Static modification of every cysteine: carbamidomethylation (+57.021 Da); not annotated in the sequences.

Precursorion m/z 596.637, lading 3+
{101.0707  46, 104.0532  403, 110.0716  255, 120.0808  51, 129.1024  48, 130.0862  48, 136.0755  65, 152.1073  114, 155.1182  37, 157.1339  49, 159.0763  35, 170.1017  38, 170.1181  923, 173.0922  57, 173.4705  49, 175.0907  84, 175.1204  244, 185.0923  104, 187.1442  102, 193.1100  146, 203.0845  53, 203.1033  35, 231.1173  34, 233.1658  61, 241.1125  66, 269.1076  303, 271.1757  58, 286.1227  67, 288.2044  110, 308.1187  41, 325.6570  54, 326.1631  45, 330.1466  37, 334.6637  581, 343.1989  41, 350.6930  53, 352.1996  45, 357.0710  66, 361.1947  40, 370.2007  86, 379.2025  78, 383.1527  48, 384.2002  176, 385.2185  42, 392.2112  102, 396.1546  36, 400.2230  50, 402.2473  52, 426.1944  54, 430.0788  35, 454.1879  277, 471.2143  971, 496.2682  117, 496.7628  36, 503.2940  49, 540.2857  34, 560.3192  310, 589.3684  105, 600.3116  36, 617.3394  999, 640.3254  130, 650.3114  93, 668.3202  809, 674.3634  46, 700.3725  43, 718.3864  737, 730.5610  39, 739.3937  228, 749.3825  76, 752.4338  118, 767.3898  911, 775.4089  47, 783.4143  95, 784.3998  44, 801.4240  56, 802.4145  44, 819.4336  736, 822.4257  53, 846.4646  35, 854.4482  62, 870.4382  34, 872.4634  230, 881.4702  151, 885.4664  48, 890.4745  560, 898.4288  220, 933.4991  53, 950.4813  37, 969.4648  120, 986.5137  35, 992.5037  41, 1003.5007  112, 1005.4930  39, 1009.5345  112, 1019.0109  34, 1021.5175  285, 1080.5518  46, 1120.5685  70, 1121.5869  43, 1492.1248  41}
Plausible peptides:
#1 HMGGAK[+86.0368]VMATTGGTNLR (prob. 90%)
PTMs: hydroxyisobutyrylation on K6
Molecular formula: C73H126N24O24S2
Calculated mass: 1786.8818 Da
Intensity explained: 67%
Backbone bonds with an ion: 14 of 16
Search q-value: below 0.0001
Protein match: Probable ATP-dependent RNA helicase DDX6 (Ddx6, P54823)
Location: 190-206
Organism: Mus musculus
Measured neutral mass: 1786.889 Da
Residues the ladder does not order: H1-M2
Fragment ions: {"y1 +R": 175.1204, "y2 +L": 288.2044, "y3 +N": 402.2473, "y4 +T": 503.2940, "y5 +G": 560.3192, "y6 +G": 617.3394, "y7 +T": 718.3864, "y8 +T": 819.4336, "y9 +A": 890.4745, "y10 +M": 1021.5175, "b2 +HM": 269.1076, "b4 +GG": 383.1527, "b5 +A": 454.1879, "b6 +K[+86.0368]": 668.3202, "b6++": 334.6637, "b7 +V": 767.3898, "b7++": 384.2002, "b8 +M": 898.4288, "b9 +A": 969.4648, "y2-NH3": 271.1757, "y3-NH3": 385.2185, "y6-NH3": 600.3116, "y7-H2O": 700.3725, "y7-H2O++": 350.6930, "y8-H2O": 801.4240, "y8-NH3": 802.4145, "y9-H2O": 872.4634, "y10-H2O": 1003.5007, "b3-H2O": 308.1187, "b6-H2O": 650.3114, "b6-H2O++": 325.6570, "b7-H2O": 749.3825, "a2": 241.1125, "a5": 426.1944, "a6": 640.3254, "a7": 739.3937, "a8": 870.4382, "int. TG": 159.0763, "int. AT": 173.0922, "int. MA-CO": 175.0907, "int. TT-H2O": 185.0923, "int. MA": 203.0845, "int. TT": 203.1033, "int. VM": 231.1173, "int. GAK[+86.0368]": 343.1989, "int. GGAK[+86.0368]": 400.2230, "Imm-M": 104.0532, "Imm-H": 110.0716}

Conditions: The sample comes from Mus musculus. Peptides were produced with trypsin as the protease. Fragmentation: HCD; instrument: Q Exactive Plus.